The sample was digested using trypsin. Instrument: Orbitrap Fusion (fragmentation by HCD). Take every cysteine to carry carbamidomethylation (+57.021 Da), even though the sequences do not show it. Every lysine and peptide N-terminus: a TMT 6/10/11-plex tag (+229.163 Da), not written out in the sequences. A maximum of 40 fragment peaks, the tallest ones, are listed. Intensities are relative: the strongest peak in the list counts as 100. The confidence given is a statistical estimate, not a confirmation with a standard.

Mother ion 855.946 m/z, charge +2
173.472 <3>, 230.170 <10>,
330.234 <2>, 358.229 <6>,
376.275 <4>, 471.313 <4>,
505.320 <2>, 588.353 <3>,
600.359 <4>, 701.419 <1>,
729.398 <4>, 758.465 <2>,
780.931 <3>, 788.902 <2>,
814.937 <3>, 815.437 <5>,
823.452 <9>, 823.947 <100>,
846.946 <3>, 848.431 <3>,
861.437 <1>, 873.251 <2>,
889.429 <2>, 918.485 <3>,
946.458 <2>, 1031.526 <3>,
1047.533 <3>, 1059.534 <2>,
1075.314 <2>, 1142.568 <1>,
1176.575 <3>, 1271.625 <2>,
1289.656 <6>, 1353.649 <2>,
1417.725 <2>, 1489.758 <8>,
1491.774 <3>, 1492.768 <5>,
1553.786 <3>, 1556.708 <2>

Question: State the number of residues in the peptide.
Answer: Residue count: 10.

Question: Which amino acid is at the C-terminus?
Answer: Lysine, i.e. K.

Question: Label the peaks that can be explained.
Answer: 376.275 = y1+, 505.320 = y2+, 1353.649 = y9+, 358.229 = b1+, 471.313 = b2+, 600.359 = b3+, 729.398 = b4+, 889.429 = b5+, 946.458 = b6+, 1059.534 = b7+, 588.353 = y3-CH4SO+, 758.465 = y5-CH4SO+, 1047.533 = y7-CH4SO+, 1176.575 = y8-CH4SO+, 1289.656 = y9-CH4SO+, 1142.568 = b8-CH4SO+, 330.234 = a1+, 861.437 = a5+, 823.947 = precursor-CH4SO++, 846.946 = precursor-H2O++, 230.170 = intact tag

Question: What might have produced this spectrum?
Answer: QLEECGLM[+15.9949]EK
Reliability: 99%

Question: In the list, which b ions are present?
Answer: b1, b2, b3, b4, b5, b6 and b7.